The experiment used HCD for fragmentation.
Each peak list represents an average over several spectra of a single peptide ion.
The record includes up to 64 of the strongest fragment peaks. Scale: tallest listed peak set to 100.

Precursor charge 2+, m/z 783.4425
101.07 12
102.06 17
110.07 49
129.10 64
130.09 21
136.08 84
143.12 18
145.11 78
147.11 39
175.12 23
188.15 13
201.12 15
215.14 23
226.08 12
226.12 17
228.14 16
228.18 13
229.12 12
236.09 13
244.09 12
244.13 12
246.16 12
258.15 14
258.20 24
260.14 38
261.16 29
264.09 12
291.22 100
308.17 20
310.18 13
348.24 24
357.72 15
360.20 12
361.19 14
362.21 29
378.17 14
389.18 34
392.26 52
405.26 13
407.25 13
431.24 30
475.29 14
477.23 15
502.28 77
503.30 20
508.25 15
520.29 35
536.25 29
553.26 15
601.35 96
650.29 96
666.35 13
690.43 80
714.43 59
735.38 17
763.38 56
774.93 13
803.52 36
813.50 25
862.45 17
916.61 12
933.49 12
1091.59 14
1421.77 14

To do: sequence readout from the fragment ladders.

Charge 2+ and m/z 783.4425 put the neutral mass of the precursor at 1564.870 Da.

With water plus a proton (19.018) as the starting point, the y ladder from the C-terminus reads:
y1 291.22: +272.20 = K(+144.10)
y2 392.26: +101.04 = T
y(n) 690.43: +298.17 = an unread stretch
y(n) 803.52: +113.09 = L/I
y(n) 916.61: +113.09 = L/I
Gap from the last y ion to MH+: 649.27 = an unread stretch

b fragments, read from the N-terminus, starting with one proton (1.007):
b1 260.14: +259.13 = D with the terminal +144.10
b2 389.18: +129.04 = E
b3 536.25: +147.07 = F
b4 650.29: +114.04 = N
b5 763.38: +113.09 = L/I
b7 933.49: +170.11 = a gap that could be A + V, or G + L/I

Joining the ladders at b 933.49 and y 690.43: 57.03 = G
Joining the ladders at b 933.49 and y 392.26: 241.13 = a gap that could be L/I + Q

Putting the steps together: (+144.10)-DEFNLLG[241.13 Da]TK(+144.10). This is not a full sequence. L = Leu or Ile.

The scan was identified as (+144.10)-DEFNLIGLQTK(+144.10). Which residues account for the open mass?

241.13 Da is LQ, whose residues add up to 241.143.
The peptide's calculated mass is 1564.870 Da.

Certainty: 99%
Assigned peaks: 291.22 (y1+); 392.26 (y2+); 690.43 (y5+); 803.52 (y6+); 916.61 (y7+); 260.14 (b1+); 389.18 (b2+); 536.25 (b3+); 650.29 (b4+); 763.38 (b5+); 933.49 (b7+); 503.30 (y3-NH3+); 361.19 (a2+); 508.25 (a3+); 735.38 (a5+); 774.93 (precursor-NH3++); 101.07 (Q immonium); 102.06 (E immonium); 145.11 (cleaved tag)